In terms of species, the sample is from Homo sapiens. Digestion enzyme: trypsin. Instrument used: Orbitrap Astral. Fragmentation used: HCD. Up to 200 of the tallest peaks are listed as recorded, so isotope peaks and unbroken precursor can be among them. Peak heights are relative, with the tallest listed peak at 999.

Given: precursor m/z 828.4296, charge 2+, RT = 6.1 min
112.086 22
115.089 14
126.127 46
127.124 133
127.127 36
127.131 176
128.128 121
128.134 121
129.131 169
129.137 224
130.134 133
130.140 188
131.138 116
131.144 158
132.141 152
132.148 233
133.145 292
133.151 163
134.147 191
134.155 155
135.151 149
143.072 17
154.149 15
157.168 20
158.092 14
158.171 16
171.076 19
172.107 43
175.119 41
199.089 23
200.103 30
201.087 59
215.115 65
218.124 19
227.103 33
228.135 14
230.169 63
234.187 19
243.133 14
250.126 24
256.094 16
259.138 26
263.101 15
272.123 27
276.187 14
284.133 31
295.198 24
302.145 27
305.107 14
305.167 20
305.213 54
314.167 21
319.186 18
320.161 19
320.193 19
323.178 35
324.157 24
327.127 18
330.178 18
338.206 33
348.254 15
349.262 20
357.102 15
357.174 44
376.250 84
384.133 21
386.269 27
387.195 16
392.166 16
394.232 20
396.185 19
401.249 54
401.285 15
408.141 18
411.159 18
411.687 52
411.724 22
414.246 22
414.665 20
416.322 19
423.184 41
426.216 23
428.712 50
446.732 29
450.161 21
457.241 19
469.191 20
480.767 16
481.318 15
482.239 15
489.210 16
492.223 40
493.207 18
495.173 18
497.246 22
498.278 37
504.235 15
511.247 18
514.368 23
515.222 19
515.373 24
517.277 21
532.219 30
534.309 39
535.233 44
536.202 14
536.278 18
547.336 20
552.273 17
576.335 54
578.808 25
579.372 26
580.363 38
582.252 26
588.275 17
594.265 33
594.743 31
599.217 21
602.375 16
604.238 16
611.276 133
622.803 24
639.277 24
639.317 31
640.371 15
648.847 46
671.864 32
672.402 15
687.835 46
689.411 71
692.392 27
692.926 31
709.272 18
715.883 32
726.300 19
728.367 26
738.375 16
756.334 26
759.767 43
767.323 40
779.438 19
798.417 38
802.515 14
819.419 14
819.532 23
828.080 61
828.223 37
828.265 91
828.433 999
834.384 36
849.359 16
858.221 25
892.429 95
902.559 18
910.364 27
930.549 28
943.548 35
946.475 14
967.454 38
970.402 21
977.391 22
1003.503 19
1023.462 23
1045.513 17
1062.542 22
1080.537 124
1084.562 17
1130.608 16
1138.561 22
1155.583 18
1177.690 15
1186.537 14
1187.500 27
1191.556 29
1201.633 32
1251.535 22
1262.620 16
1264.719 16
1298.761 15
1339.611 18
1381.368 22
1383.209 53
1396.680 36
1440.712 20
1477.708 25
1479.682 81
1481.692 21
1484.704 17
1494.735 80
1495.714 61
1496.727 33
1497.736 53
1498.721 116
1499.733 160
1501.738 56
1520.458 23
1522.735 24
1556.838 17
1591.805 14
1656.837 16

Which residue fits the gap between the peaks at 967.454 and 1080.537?
The gap comes to 113.083. The residue that fits is leucine or isoleucine (L/I), residue mass 113.084.

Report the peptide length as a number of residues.
12 amino acid residues.

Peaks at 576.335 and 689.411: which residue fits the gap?
The peaks are 113.076 apart, matching leucine or isoleucine (L/I) with residue mass 113.084.

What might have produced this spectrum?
{"[TMTpro]-AAELLQDEYSGR": "99%"}

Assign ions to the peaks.
112.086 immonium R-NH3, 126.127 reporter, 127.124 reporter, 127.127 reporter, 127.131 reporter, 128.128 reporter, 128.134 reporter, 129.131 reporter, 129.137 reporter, 130.134 reporter, 130.140 reporter, 131.138 reporter, 131.144 reporter, 132.141 reporter, 132.148 reporter, 133.145 reporter, 133.151 reporter, 134.147 reporter, 134.155 reporter, 135.151 reporter, 158.092 y1-NH3, 175.119 y1, 215.115 y2-NH3, 302.145 y3-NH3, 305.213 tag ion, 348.254 a1, 376.250 b1, 482.239 y4, 576.335 b3, 611.276 y5, 689.411 b4, 709.272 y6-NH3, 726.300 y6, 819.419 p-H2O^2, 828.433 p^2, 902.559 a6, 930.549 b6, 967.454 y8, 1062.542 y9-H2O, 1080.537 y9, 1191.556 y10-H2O, 1262.620 y11-H2O

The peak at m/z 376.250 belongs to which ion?
It is b1 at m/z 376.250: the first residue (A), charge 1+.

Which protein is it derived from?
Protein misato homolog 1 (MSTO1, Q9BUK6), residues 245 to 256.

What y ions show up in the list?
y1, y4, y5, y6, y8 and y9.

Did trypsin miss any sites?
None.